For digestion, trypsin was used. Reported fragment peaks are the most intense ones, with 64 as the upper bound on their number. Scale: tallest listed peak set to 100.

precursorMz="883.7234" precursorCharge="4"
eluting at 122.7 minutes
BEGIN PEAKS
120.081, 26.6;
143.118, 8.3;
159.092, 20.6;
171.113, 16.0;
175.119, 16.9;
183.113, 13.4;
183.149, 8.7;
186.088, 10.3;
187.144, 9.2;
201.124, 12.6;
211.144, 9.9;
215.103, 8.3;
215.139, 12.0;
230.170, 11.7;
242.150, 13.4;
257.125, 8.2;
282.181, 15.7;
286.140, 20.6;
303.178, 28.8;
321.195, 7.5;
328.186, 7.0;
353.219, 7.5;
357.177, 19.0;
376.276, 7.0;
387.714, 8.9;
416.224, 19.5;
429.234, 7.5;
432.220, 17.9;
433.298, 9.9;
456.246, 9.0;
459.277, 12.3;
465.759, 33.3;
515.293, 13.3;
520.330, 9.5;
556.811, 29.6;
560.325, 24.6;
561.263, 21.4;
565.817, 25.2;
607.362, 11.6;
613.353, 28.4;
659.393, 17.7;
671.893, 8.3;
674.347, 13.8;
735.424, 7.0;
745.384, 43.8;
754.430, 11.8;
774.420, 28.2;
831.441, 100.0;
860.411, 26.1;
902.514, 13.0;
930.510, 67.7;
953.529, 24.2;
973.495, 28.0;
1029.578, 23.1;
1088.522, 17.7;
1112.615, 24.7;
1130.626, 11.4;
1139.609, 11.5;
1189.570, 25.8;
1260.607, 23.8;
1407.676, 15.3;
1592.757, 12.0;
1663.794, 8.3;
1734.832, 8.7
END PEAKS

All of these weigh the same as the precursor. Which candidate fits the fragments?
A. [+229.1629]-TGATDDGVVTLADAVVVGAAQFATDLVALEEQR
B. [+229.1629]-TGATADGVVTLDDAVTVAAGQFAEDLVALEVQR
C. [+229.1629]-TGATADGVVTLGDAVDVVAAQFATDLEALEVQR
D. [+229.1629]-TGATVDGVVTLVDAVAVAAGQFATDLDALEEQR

D, [+229.1629]-TGATVDGVVTLVDAVAVAAGQFATDLDALEEQR. Count the b and y ions that match: 9 for A, 4 for B, 6 for C and 23 for D.

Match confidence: 90%
Peak labels: 120.08 Imm-F, 143.12 int(AV-CO), 171.11 int(AV), 175.12 y1, 183.11 int(TV-H2O), 186.09 int(GQ), 187.14 int(TL-CO), 201.12 int(TV), 215.10 int(VD), 215.14 int(TL), 230.17 tag ion, 242.15 int(AVA), 257.13 int(AGQ), 286.14 int(VDA), 303.18 y2, 328.19 int(LVD), 357.18 int(DAVA), 429.23 int(TLVD), 432.22 y3, 459.28 b3, 560.33 b4, 561.26 y4, 659.39 b5, 674.35 y5, 745.38 y6, 774.42 b6, 831.44 b7, 860.41 y7, 902.51 a8, 930.51 b8, 973.50 y8, 1029.58 b9, 1088.52 y9, 1112.62 b10-H2O, 1130.63 b10, 1189.57 y10, 1260.61 y11, 1407.68 y12, 1592.76 y14, 1663.79 y15, 1734.83 y16
Further peaks fit a co-eluting peptide: [+229.1629]-FSLTGFAWPLAAFQEFSSGK[+229.1629]/3 at m/z 883.82, with 376.28 y1, 433.30 y2, 520.33 y3, 607.36 y4, 735.42 b5, 754.43 y5, 953.53 b7, 1139.61 b8